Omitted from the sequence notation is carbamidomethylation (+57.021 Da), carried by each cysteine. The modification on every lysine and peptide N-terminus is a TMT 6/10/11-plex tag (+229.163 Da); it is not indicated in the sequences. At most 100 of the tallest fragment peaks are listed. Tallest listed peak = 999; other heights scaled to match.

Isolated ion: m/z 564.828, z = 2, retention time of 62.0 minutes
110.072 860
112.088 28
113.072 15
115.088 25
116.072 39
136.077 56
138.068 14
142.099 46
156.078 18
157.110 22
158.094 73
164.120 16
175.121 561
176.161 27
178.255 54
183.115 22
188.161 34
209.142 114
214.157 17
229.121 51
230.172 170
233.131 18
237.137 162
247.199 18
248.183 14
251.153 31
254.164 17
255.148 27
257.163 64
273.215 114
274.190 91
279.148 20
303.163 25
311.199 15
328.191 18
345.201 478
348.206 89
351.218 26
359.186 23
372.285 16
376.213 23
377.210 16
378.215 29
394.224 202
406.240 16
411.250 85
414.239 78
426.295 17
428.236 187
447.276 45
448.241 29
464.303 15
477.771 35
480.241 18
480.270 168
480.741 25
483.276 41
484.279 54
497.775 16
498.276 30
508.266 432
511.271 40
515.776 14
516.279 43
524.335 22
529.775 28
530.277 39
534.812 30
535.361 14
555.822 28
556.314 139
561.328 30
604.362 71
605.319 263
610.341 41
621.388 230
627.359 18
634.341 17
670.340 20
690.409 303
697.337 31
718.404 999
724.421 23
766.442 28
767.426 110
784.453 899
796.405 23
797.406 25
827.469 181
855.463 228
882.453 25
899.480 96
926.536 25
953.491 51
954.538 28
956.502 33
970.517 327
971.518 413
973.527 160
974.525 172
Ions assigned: 110.072 (imm(H)) | 112.088 (imm(R-NH3)) | 136.077 (imm(Y)) | 157.110 (y1-H2O) | 158.094 (y1-NH3) | 175.121 (y1) | 209.142 (int(HV-CO)) | 230.172 (intact tag) | 237.137 (int(HV)) | 251.153 (int(LH)) | 257.163 (y2-NH3) | 274.190 (y2) | 311.199 (y5^2) | 345.201 (b1) | 348.206 (int(PLH)) | 394.224 (y3-NH3) | 411.250 (y3) | 428.236 (b5^2) | 447.276 (int(PLHV)) | 477.771 (b6^2) | 480.270 (a2) | 508.266 (b2) | 511.271 (int(YPLH)) | 524.335 (y4) | 555.822 (parent-H2O^2) | 556.314 (parent-NH3^2) | 604.362 (y5-NH3) | 605.319 (b3) | 621.388 (y5) | 690.409 (a4) | 718.404 (b4) | 767.426 (y6-NH3) | 784.453 (y6) | 827.469 (a5) | 855.463 (b5) | 926.536 (a6) | 954.538 (b6)
Leading candidate: DYPLHVR - confident
Molecular formula: C49[13C]4H82N13[15N]O13
Matched intensity: 73%
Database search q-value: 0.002
Organism: Desulfitobacterium hafniense
Precursor neutral mass: 1127.641 Da
Order taken from the database: none

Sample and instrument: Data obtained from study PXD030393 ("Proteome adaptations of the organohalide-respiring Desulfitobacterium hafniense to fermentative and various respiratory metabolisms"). Taxonomy: Desulfitobacterium hafniense DCB-2. Sample details: strain: DCB-2; material: cells; extract: OFF-Gel peptide fraction; fraction: 10. The protease used was trypsin. These are HCD spectra acquired on Orbitrap Fusion Lumos.